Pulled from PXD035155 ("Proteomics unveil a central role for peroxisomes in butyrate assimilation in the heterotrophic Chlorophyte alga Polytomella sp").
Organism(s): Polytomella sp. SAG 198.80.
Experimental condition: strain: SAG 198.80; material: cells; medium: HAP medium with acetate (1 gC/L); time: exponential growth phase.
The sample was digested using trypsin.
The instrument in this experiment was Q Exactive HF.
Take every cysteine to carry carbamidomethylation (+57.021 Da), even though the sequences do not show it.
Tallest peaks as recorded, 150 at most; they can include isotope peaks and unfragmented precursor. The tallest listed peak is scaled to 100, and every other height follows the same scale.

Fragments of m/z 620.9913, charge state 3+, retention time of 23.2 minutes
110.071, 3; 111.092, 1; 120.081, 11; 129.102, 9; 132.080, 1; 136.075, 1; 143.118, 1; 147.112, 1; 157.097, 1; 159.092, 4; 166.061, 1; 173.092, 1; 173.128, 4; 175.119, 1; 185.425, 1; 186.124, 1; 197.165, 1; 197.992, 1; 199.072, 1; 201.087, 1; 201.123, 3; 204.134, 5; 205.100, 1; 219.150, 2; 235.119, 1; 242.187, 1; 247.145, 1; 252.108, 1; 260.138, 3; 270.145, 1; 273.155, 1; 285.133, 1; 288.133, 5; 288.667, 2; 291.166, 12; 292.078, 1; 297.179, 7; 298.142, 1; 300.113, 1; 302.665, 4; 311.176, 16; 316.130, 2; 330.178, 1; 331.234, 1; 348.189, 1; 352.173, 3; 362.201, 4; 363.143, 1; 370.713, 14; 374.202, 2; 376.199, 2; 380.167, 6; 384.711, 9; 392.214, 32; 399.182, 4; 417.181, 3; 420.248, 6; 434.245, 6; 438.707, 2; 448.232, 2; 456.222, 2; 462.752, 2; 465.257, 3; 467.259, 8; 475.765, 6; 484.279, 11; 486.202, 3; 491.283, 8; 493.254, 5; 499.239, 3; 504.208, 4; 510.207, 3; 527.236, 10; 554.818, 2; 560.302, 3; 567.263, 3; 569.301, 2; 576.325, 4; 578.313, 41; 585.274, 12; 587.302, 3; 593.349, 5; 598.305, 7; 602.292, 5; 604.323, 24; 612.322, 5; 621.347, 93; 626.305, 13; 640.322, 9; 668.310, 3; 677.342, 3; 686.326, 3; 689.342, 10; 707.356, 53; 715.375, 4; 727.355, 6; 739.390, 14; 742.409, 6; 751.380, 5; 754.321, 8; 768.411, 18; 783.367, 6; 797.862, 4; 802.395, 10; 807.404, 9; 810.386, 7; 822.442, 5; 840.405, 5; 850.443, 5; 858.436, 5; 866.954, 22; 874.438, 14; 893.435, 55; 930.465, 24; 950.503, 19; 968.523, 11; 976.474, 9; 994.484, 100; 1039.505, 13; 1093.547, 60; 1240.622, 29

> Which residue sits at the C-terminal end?
Lysine (K)

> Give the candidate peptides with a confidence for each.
{"KLGANHFVTWESVTSGK": "firm"}

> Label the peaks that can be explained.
[(110.07, "imm H"), (120.08, "imm F"), (129.10, "y1-H2O"), (147.11, "y1"), (159.09, "imm W"), (173.13, "internal VT-CO"), (186.12, "y2-H2O"), (201.12, "internal VT"), (204.13, "y2"), (219.15, "internal FV-CO"), (242.19, "b2"), (247.15, "internal FV"), (252.11, "internal NH"), (260.14, "internal TW-CO"), (273.16, "y3-H2O"), (285.13, "internal HF"), (288.13, "internal TW"), (291.17, "y3"), (302.67, "b6-NH3++"), (311.18, "b6++"), (316.13, "internal WE"), (330.18, "internal FVT-H2O"), (348.19, "internal FVT"), (374.20, "y4-H2O"), (376.20, "b7-NH3++"), (380.17, "internal GANH"), (384.71, "b7++"), (392.21, "y4"), (434.25, "b8++"), (438.71, "y8-NH3++"), (467.26, "b5-NH3"), (475.77, "b9-H2O++"), (491.28, "y5"), (504.21, "internal TWES"), (560.30, "y6-H2O"), (578.31, "y6"), (604.32, "b6-NH3"), (689.34, "y12++"), (707.36, "y7"), (751.38, "b7-NH3"), (768.41, "b7"), (810.39, "y15++"), (893.44, "y8"), (968.52, "b9"), (976.47, "y9-H2O"), (994.48, "y9"), (1093.55, "y10"), (1240.62, "y11")]